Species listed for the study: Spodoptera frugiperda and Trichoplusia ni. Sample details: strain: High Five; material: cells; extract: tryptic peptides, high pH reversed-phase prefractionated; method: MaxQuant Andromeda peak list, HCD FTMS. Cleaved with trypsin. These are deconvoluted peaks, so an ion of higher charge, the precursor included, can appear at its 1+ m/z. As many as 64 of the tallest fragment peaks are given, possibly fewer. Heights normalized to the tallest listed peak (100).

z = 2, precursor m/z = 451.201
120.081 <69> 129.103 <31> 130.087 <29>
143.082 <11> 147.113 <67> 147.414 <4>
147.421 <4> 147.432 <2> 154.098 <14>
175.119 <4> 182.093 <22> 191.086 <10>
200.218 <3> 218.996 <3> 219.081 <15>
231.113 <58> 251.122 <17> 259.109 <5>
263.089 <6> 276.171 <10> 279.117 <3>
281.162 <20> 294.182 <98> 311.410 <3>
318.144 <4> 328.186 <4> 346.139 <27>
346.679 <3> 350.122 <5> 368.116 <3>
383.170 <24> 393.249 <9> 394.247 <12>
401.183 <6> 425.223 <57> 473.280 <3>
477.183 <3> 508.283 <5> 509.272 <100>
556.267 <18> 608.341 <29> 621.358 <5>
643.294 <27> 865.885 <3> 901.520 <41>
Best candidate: (pyro)-EFSMMFK
Certainty: more likely than not
Observed mass: 900.387 Da
What each peak is: 120.081: imm(F), 129.103: y1-H2O, 130.087: y1-NH3, 147.113: y1, 191.086: int SM-CO, 219.081: int SM, 231.113: a2, 251.122: int MF-CO, 259.109: b2, 263.089: int MM, 276.171: y2-H2O, 279.117: int MF, 294.182: y2, 318.144: a3, 346.139: b3, 350.122: int SMM, 425.223: y3, 477.183: b4, 556.267: y4, 643.294: y5